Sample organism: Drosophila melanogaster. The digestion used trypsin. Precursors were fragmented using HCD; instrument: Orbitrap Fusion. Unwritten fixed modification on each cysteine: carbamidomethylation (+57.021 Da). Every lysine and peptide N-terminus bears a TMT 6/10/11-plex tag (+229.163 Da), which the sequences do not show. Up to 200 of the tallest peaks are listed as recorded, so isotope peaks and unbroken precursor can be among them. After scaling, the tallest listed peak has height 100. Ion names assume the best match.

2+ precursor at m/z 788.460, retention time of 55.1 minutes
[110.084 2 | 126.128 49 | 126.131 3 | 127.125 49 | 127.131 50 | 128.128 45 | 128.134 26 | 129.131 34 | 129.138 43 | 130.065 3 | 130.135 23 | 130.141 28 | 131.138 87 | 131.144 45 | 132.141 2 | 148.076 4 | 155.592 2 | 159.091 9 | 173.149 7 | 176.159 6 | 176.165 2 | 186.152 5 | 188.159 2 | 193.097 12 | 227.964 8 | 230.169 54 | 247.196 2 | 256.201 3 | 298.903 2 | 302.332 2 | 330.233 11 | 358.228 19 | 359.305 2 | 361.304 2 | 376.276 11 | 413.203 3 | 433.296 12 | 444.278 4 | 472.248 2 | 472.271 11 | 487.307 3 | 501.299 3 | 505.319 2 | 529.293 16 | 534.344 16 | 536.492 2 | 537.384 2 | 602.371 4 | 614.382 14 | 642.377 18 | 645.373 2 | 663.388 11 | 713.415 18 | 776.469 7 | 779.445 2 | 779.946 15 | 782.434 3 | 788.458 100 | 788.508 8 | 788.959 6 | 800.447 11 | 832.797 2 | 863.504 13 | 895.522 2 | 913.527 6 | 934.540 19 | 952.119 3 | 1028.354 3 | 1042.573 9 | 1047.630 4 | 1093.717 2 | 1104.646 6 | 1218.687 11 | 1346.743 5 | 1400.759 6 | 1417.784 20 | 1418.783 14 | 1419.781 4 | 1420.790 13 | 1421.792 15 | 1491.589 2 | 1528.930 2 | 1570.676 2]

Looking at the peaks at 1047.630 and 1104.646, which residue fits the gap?
With a residue mass of 57.021, glycine (G) matches the gap of 57.016.

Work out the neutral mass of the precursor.
1574.905 Da, the result of (m/z minus 1.00728) times 2.

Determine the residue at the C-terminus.
Lysine (K).

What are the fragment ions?
376.276 -> y1 +K | 433.296 -> y2 +G | 534.344 -> y3 +T | 663.388 -> y4 +E | 776.469 -> y5 +L | 863.504 -> y6 +S | 934.540 -> y7 +A | 1047.630 -> y8 +I | 1104.646 -> y9 +G | 1218.687 -> y10 +N | 358.228 -> b1 +Q | 472.271 -> b2 +N | 529.293 -> b3 +G | 642.377 -> b4 +I | 713.415 -> b5 +A | 800.447 -> b6 +S | 913.527 -> b7 +L | 1042.573 -> b8 +E | 645.373 -> y4-H2O | 782.434 -> b6-H2O | 895.522 -> b7-H2O | 330.233 -> a1 | 444.278 -> a2 | 501.299 -> a3 | 614.382 -> a4 | 779.946 -> precursor-NH3++ | 788.458 -> precursor++ | 230.169 -> intact tag | 126.128 -> reporter ion | 126.131 -> reporter ion | 127.125 -> reporter ion | 127.131 -> reporter ion | 128.128 -> reporter ion | 128.134 -> reporter ion | 129.131 -> reporter ion | 129.138 -> reporter ion | 130.135 -> reporter ion | 130.141 -> reporter ion | 131.138 -> reporter ion | 131.144 -> reporter ion | 132.141 -> reporter ion 13C | 788.959 -> precursor++ 13C

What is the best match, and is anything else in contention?
QNGIASLETGK
Match probability: 99%

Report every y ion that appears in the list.
y1, y2, y3, y4, y5, y6, y7, y8, y9 and y10.

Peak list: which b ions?
b1, b2, b3, b4, b5, b6, b7 and b8.